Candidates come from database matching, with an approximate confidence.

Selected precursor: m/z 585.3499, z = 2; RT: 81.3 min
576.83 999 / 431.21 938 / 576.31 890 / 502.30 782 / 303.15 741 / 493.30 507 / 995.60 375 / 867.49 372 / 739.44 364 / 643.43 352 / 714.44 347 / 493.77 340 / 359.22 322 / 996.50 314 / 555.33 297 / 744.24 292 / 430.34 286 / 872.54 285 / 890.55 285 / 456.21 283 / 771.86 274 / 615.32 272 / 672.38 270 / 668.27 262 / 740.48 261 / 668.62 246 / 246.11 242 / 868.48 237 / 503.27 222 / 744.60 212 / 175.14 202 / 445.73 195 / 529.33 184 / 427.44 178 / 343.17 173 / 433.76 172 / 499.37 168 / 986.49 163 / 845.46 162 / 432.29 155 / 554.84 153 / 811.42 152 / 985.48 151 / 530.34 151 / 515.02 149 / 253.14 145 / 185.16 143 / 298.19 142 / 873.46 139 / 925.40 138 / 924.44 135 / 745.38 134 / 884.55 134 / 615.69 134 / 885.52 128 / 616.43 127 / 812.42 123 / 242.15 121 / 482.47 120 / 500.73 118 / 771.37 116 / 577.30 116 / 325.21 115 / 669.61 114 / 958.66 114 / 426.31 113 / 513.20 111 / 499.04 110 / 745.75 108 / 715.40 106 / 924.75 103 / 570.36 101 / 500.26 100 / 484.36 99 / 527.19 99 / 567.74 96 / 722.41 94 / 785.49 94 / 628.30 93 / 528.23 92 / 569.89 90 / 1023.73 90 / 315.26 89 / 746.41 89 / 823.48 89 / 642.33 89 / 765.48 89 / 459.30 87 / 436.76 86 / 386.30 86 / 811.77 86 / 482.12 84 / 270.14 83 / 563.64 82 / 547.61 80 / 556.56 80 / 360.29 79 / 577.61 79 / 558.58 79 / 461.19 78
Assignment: ALTGLANVALAR
Conf.: 99%
PTMs: none
Elemental formula: C51H92N16O15
Monoisotopic mass: 1168.6928 Da
Intensity explained: 29%
Bond coverage: 10 of 11
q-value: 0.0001
Organism: Prymnesium parvum
Stretches of unproven order: A1-L2
Ions assigned: 175.14 = y1+, 185.16 = b2+, 246.11 = y2+, 315.26 = a4+, 325.21 = b4-H2O+, 343.17 = b4+, 359.22 = y3+, 360.29 = y3+ 13C, 430.34 = y4+, 456.21 = b5+, 493.30 = y10++, 529.33 = y5+, 576.83 = precursor-H2O++, 643.43 = y6+, 714.44 = y7+, 715.40 = y7+ 13C, 722.41 = b8-H2O+, 811.42 = b9+, 867.49 = y9-NH3+, 868.48 = y9-NH3+ 13C, 884.55 = y9+, 995.60 = b11+

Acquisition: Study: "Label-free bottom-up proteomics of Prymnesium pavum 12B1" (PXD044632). The biological source of the sample is Prymnesium parvum. The sample: strain: 12B1; material: lyophilized cell pellet; extract: tryptic peptides (urea/SDS lysate). The protein sample was treated with trypsin for digestion. Mass spectrometer Orbitrap Fusion, fragmentation CID. Low-resolution MS/MS; allow 0.5 m/z on fragment masses.